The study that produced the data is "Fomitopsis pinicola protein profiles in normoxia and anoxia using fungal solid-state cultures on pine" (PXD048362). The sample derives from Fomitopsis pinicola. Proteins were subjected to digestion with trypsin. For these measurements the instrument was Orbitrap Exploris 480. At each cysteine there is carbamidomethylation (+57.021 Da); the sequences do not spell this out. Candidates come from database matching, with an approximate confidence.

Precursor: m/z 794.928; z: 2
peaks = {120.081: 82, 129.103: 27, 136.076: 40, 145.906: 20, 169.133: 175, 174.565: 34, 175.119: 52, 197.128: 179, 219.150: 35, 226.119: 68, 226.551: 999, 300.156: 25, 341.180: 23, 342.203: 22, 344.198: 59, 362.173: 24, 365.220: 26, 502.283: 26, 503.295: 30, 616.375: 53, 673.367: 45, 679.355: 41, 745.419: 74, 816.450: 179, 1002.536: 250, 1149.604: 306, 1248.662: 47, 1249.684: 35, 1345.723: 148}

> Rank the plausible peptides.
* GSVPVFWAEINTLR (confidence 99%)

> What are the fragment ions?
175.12 is y1; 503.30 is y4; 616.38 is y5; 745.42 is y6; 816.45 is y7; 1002.54 is y8; 1149.60 is y9; 1248.66 is y10; 1345.72 is y11; 673.37 is y11++; 341.18 is b4; 226.12 is b3-H2O; 169.13 is int VP-CO; 197.13 is int VP; 344.20 is int PVF; 120.08 is Imm-F

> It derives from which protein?
Inositol/phosphatidylinositol phosphatase (DAEQUDRAFT_748100, A0A165UH69, Daedalea quercina), residues 270 to 283; it is shared, with other genes numbering 1.

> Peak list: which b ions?
b4.

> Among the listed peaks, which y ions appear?
y1, y4, y5, y6, y7, y8, y9, y10 and y11.

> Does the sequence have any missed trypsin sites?
Zero missed sites.